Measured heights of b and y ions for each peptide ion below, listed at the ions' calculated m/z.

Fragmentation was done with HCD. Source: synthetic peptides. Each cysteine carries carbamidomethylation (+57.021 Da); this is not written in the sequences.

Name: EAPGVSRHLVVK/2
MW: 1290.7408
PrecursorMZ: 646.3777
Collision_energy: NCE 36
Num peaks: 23
147.113 42 y1
201.087 12 b2
246.181 51 y2
345.250 12 y3
417.714 7 b8^2+
458.334 6 y4
474.257 18 b9^2+
497.811 3 y9^2+
523.791 12 b10^2+
546.338 100 y10^2+
573.325 2 b11^2+
581.856 14 y11^2+
595.393 2 y5
697.363 7 b7
751.494 2 y6
834.422 12 b8
838.526 22 y7
937.594 6 y8
947.506 11 b9
994.616 25 y9
1046.574 19 b10
1091.668 44 y10
1145.643 6 b11

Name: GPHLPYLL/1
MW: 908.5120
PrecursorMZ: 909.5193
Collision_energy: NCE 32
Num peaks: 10
245.186 2 y2
292.140 100 b3
405.224 68 b4
408.249 2 y3
502.277 3 b5
505.302 18 y4
618.386 6 y5
665.341 8 b6
755.445 4 y6
778.425 10 b7

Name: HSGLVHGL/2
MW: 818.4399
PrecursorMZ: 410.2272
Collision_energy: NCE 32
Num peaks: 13
132.102 6 y1
189.123 9 y2
225.098 32 b2
282.120 9 b3
316.169 29 b6^2+
326.182 73 y3
344.680 15 b7^2+
395.204 49 b4
425.251 8 y4
494.272 100 b5
595.356 8 y6
631.331 2 b6
682.388 19 y7

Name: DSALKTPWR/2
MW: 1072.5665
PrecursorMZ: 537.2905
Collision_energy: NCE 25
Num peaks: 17
175.119 11 y1
203.066 8 b2
274.103 63 b3
344.200 6 y5^2+
361.198 2 y2
387.187 29 b4
400.742 17 y6^2+
436.261 38 y7^2+
458.251 39 y3
479.777 77 y8^2+
515.282 16 b5
559.299 100 y4
616.330 17 b6
687.394 80 y5
800.478 25 y6
871.515 6 y7
899.462 4 b8

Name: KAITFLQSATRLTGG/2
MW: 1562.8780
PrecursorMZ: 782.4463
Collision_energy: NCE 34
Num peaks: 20
200.139 38 b2
234.108 3 y3
313.223 60 b3
414.271 22 b4
503.294 10 y5
561.340 27 b5
604.341 19 y6
609.354 17 b11^2+
665.896 8 b12^2+
674.424 21 b6
675.378 24 y7
716.420 13 b13^2+
762.410 89 y8
802.482 6 b7
890.469 100 y9
1003.553 87 y10
1150.621 68 y11
1251.669 97 y12
1364.753 24 y13
1435.790 19 y14

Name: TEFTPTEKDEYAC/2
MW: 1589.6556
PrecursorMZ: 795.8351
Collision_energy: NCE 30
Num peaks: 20
179.048 100 y1
231.098 100 b2
250.086 44 y2
378.166 38 b3
413.149 4 y3
479.214 26 b4
556.732 31 y9^2+
576.266 2 b5
589.764 2 b10^2+
785.313 10 y6
806.357 3 b7
914.356 6 y7
1015.404 8 y8
1049.479 5 b9
1112.456 91 y9
1178.521 13 b10
1213.504 17 y10
1341.584 9 b11
1360.573 9 y11
1412.622 6 b12